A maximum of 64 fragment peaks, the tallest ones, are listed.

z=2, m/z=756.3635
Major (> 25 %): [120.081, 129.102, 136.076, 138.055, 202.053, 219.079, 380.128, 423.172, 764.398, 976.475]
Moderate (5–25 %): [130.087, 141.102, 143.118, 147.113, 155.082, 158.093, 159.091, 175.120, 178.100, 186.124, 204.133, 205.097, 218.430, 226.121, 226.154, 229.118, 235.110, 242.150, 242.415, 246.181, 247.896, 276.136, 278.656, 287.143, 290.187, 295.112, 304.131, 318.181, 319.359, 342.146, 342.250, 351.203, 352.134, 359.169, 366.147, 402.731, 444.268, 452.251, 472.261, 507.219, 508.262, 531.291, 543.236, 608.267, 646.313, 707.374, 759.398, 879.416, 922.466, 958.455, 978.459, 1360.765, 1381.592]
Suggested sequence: AM[Oxidation]FGIPDGPSATFGK
Reliability: confident
Modifications: oxidation on M2
Molecular formula: C68H102N16O21S
Calculated mass: 1510.7126 Da
Error: -0.1 ppm
Matched intensity: 45%
Bond coverage: 11 of 14
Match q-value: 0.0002
Observed mass: 1510.712 Da
Peptide ends: one end was not made by the enzyme
Stretches of unproven order: A1-M2, P9-A11
Fragment ions:
120.081,Imm-F
129.102,y(1)-18
130.087,y(1)-17
147.113,y(1)
155.082,b(2)-64
186.124,y(2)-18
204.133,y(2)
219.079,b(2)
318.181,int(FGI)
351.203,y(3)
352.134,int(M[Oxidation]FG)
359.169,b(4)-64
366.147,b(3)
423.172,b(4)
452.251,y(4)
707.374,y(7)
764.398,y(8)
879.416,y(9)
958.455,y(10)-18
976.475,y(10)

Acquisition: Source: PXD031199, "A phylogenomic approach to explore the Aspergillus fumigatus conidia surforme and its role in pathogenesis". The enzyme used for digestion was trypsin. MS/MS acquired on Q Exactive HF.